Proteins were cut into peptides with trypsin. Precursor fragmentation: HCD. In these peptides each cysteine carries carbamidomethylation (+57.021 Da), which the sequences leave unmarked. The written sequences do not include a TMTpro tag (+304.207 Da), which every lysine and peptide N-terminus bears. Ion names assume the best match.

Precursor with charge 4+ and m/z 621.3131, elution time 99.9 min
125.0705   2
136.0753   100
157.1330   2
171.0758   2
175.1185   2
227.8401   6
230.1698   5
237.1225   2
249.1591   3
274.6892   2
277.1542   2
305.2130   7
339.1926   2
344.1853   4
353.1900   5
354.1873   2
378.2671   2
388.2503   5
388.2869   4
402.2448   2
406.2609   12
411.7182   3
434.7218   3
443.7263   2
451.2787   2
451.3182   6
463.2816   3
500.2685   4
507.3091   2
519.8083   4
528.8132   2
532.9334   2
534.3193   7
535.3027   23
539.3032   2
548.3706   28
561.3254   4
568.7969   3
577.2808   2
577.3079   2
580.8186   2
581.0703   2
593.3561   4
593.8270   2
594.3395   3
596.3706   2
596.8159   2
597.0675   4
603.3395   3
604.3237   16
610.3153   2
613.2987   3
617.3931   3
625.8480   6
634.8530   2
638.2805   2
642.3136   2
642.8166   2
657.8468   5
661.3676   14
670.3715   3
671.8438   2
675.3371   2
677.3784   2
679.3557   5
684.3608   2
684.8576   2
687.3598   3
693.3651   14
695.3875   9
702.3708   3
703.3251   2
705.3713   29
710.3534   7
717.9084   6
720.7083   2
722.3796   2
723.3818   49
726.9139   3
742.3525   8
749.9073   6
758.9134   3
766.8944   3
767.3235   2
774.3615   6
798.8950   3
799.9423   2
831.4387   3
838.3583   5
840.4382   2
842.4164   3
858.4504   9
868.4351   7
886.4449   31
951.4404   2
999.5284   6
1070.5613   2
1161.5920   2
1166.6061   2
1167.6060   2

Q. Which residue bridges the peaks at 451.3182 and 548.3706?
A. For a gap of 97.0524, the match is proline (P), with residue mass 97.0528.

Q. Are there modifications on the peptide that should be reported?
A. Yes, modified as follows: oxidation on M9 and phosphorylation on S13.

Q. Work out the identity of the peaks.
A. 136.0753 -> Y immonium, 723.3818 -> b4, 886.4449 -> b5, 705.3713 -> b4-H2O, 548.3706 -> y2, 535.3027 -> b2, 604.3237 -> b3-H2O, 693.3651 -> y9-H3PO4++, 406.2609 -> b1, 695.3875 -> a4, 858.4504 -> a5, 742.3525 -> b10++, 868.4351 -> b5-H2O, 305.2130 -> intact tag, 999.5284 -> b6, 451.3182 -> y1, 749.9073 -> y10-H3PO4++, 657.8468 -> y8-H3PO4++, 597.0675 -> parent-H3PO4++++ 13C, 519.8083 -> y6-H3PO4++, 500.2685 -> y5++, 831.4387 -> y11-H3PO4++, 766.8944 -> y10-CH4SO++, 568.7969 -> y6++, 594.3395 -> a3, 798.8950 -> y10++, 617.3931 -> y3-H3PO4, 249.1591 -> int. YL-CO, 532.9334 -> y10+++, 1070.5613 -> b7, 507.3091 -> a2, 596.8159 -> parent-H3PO4++++, 610.3153 -> y7-CH4SO++, 451.2787 -> y5-H3PO4++, 642.8166 -> y7++ 13C, 642.3136 -> y7++, 277.1542 -> int. YL, 274.6892 -> y2++, 378.2671 -> a1

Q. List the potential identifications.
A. TESTYLAEM[Oxidation]HRQS[Phospho]PK
Est. probability: 0.99

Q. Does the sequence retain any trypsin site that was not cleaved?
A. Number missed: 1, directly after R11.

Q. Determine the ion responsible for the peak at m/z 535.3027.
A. The identity of the m/z 535.3027 peak is b2: the first 2 residues (TE), charge 1+.

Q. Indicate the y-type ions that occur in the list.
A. y1, y2, y5, y6, y7 and y10.